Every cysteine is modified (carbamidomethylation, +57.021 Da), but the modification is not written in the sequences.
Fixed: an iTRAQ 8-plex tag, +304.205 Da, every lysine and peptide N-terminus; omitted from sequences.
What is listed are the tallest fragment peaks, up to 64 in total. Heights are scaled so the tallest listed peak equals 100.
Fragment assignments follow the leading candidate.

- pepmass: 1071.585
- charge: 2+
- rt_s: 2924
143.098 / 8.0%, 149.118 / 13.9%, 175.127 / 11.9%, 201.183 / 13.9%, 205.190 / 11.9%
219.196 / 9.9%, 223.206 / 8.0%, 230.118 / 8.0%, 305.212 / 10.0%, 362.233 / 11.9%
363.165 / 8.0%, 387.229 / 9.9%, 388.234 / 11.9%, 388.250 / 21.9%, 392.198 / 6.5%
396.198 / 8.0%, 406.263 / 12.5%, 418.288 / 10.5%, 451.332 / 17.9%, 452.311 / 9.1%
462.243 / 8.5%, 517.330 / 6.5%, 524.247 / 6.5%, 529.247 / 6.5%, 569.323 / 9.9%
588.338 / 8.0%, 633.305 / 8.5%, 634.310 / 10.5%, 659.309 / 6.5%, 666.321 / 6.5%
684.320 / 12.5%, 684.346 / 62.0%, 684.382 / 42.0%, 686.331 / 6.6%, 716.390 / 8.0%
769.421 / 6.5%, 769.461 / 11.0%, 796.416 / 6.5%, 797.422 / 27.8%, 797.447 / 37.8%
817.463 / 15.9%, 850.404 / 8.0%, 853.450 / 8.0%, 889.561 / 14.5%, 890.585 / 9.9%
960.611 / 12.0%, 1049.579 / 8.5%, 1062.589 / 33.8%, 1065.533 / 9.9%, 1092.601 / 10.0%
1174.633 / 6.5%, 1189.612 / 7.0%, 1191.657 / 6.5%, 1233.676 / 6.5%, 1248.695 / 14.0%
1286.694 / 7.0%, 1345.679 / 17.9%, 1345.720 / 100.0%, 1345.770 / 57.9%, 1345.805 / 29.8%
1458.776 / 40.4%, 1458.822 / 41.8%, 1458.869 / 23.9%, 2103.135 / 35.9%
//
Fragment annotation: 588.338 y5, 817.463 y7 +TQ, 1191.657 y10 +NFL, 1345.720 y12 +PG, 1458.822 y13 +L, 406.263 b1 +T, 569.323 b2 +Y, 684.346 b3 +D, 797.447 b4 +L, 1065.533 b7 +PGN, 1174.633 y10-NH3, 1062.589 parent-H2O^2, 305.212 intact tag
Proposed peptide: TYDLPGNFLTQALTQR
Estimated confidence: 99%
Chemical formula: C89[13C]7H152N25[15N]O29
Calculated monoisotopic mass: 2141.1424 Da
Share of listed intensity explained: 34%
Backbone bonds with an ion: 8 of 15
Organism: Felis catus
Neutral mass: 2141.155 Da
Stretches of unproven order: P5-G6, F8-L9, T10-Q11, A12-R16

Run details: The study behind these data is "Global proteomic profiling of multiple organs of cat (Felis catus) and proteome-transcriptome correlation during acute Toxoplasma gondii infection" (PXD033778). The sample is from Felis catus. enzyme=trypsin. Spectra were acquired on TripleTOF 5600.